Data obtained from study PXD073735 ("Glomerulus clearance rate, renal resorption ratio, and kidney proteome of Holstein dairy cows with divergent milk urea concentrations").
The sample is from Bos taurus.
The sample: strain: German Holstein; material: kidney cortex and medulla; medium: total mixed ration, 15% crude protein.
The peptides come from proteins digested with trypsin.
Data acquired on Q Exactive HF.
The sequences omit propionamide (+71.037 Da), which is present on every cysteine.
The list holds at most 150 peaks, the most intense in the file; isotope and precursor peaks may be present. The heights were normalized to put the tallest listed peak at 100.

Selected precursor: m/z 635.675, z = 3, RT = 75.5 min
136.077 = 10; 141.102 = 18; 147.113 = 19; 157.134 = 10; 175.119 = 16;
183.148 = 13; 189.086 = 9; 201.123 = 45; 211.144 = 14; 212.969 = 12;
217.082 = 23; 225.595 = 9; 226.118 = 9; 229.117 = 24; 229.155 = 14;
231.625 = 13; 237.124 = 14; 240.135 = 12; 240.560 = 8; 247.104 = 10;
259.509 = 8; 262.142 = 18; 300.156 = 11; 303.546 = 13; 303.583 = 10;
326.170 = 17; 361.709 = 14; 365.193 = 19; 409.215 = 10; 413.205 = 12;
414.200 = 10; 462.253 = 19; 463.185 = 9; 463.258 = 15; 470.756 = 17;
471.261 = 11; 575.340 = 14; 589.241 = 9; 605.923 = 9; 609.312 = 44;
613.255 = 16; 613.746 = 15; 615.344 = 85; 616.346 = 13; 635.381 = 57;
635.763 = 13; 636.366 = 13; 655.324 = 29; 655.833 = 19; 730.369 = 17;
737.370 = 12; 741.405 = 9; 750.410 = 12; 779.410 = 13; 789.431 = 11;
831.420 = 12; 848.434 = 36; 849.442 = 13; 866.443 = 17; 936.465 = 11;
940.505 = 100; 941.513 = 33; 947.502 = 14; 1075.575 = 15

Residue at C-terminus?
That is arginine (R).

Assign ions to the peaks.
- y(1) +R, 175.119
- y(5), 615.344
- y(6) +D, 730.369
- y(8) +PL, 940.505
- y(8)++, 470.756
- b(4), 365.193
- b(5) +P, 462.253
- b(5)++, 231.625
- b(6) +F, 609.312
- b(7)++ +L, 361.709
- b(8) +G, 779.410
- b(9) +S, 866.443
- b(9)-H2O, 848.434
- b(10)-H2O, 947.502
- PL-CO internal, 183.148
- LD-CO internal, 201.123
- PL internal, 211.144
- LD internal, 229.117
- PLD internal, 326.170
- y(8)++ 13C, 471.261
- y(5) 13C, 616.346
- b(9)-H2O 13C, 849.442
- y(8) 13C, 941.513

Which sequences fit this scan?
HAGVPFLGSVPLDPELTR
Confidence in the match: probable, 90%

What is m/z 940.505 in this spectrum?
m/z 940.505 = y(8); the last 8 residues (PLDPELTR), charge 1+.

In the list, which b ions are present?
b4, b5, b6, b7, b8 and b9.